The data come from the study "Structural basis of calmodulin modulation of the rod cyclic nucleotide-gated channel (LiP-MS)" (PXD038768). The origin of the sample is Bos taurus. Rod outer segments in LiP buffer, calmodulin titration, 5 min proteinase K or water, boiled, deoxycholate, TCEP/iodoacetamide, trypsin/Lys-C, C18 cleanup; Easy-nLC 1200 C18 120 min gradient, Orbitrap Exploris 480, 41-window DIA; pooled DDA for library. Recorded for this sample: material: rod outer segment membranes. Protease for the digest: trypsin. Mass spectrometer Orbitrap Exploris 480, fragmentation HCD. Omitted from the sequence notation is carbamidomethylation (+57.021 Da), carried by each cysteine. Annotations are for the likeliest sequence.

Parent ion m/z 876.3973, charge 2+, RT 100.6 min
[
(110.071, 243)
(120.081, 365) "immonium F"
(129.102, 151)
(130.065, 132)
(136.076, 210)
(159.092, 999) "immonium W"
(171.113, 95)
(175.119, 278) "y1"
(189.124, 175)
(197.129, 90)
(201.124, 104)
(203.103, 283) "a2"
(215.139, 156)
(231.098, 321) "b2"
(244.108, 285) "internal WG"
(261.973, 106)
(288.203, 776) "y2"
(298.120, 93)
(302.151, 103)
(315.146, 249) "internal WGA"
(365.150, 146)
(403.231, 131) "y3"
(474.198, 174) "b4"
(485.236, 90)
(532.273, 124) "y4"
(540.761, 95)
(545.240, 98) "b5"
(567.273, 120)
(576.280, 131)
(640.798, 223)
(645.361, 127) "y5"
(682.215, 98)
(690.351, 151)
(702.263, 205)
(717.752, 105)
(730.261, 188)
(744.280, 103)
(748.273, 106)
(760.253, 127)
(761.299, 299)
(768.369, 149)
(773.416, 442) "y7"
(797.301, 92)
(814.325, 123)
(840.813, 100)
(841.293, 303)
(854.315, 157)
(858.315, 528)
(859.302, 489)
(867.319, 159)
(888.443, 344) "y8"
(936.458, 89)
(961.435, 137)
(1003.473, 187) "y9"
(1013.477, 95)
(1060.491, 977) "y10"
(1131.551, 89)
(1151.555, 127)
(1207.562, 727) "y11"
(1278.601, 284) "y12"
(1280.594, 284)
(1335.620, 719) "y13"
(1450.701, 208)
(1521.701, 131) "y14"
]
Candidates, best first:
1. TEWGAFGDDGALEDIR | high, 99%
Modifications: none
Monoisotopic mass: 1750.7798 Da
Mass error: +0.1 ppm
Bond coverage: 13 of 15
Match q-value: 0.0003